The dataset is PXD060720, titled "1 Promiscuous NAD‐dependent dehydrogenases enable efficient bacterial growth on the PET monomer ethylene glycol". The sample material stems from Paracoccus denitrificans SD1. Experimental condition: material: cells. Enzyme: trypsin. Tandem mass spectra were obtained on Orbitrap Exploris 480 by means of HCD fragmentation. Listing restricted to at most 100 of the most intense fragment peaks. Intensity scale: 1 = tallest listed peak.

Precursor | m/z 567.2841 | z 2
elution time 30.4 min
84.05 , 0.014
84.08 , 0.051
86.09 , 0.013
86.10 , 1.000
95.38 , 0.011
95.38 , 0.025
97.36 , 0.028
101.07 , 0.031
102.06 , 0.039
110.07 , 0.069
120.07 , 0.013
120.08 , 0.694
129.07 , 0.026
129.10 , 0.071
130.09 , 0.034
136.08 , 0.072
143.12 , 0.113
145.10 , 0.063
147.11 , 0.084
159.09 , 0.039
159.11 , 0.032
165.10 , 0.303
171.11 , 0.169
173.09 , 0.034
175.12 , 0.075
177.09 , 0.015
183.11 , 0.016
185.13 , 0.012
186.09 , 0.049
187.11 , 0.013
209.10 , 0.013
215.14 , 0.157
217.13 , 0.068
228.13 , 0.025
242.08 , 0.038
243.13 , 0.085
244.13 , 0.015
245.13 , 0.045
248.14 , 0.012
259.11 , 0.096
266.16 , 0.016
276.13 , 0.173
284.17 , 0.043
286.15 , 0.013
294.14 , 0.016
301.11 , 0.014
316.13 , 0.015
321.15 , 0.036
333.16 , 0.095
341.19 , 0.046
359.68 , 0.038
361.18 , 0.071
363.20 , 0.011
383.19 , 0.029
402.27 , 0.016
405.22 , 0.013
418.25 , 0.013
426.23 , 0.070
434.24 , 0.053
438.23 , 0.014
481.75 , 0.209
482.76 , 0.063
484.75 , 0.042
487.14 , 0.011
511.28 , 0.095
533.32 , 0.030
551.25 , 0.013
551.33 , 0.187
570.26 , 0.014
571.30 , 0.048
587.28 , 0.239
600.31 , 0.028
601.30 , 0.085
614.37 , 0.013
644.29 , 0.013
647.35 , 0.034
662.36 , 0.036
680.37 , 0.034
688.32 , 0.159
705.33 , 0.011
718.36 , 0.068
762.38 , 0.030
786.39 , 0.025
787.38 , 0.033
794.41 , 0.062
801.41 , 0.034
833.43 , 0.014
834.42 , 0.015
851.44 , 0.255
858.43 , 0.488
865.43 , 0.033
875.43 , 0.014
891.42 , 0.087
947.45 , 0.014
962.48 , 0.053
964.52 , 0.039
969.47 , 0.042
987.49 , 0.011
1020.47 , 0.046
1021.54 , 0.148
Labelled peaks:
m/z 84.05: immonium E-H2O
m/z 86.10: immonium L/I
m/z 101.07: immonium Q
m/z 102.06: immonium E
m/z 120.08: immonium F
m/z 143.12: GL-CO internal
m/z 171.11: GL internal
m/z 175.12: y1
m/z 186.09: QG internal
m/z 215.14: LT internal
m/z 248.14: a2
m/z 259.11: b2-NH3
m/z 276.13: b2
m/z 286.15: y2-H2O
m/z 294.14: y5^2
m/z 316.13: b3-NH3
m/z 333.16: b3
m/z 361.18: y3
m/z 484.75: y9-H2O^2
m/z 570.26: y5-NH3
m/z 587.28: y5
m/z 688.32: y6
m/z 801.41: y7
m/z 858.43: y8
m/z 969.47: y9-NH3
Candidate: FQGLTPEGER [firm, 99%]
Monoisotopic mass: 1132.5513 Da | Matched intensity: 52% | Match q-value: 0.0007 | Protein: Transcriptional regulator, LysR family (Pden_2859, A1B5Z9) | Protein positions: 53-62 | Protein's organism: Paracoccus denitrificans | Measured neutral mass: 1132.554 Da | Order not shown by the fragments: F1-Q2, P6-E7, G8-E9